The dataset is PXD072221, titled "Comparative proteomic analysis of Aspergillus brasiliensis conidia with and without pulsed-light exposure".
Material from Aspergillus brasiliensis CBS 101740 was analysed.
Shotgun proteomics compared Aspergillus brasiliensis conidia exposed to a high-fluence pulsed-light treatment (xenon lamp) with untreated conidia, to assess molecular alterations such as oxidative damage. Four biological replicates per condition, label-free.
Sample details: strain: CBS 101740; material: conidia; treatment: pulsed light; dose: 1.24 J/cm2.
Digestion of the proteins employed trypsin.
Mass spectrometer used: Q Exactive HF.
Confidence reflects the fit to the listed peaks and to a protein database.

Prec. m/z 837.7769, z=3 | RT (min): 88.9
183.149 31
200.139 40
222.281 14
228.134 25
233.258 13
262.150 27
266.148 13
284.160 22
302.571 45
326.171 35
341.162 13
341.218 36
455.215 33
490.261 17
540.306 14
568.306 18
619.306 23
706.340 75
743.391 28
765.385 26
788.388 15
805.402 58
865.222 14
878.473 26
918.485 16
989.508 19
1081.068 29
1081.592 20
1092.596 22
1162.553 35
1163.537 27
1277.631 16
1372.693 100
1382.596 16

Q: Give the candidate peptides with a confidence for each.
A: NLLSTVDPSVIPIDELVSEVESR, very strong, 99%

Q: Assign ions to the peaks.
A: 200.139 a2; 228.134 b2; 262.150 y2; 266.148 internal PSV-H2O; 284.160 internal PSV; 326.171 internal PID; 341.218 b3; 455.215 internal PIDE; 490.261 y4; 619.306 y5; 706.340 y6; 743.391 b7; 805.402 y7; 918.485 y8; 1162.553 y10; 1372.693 y12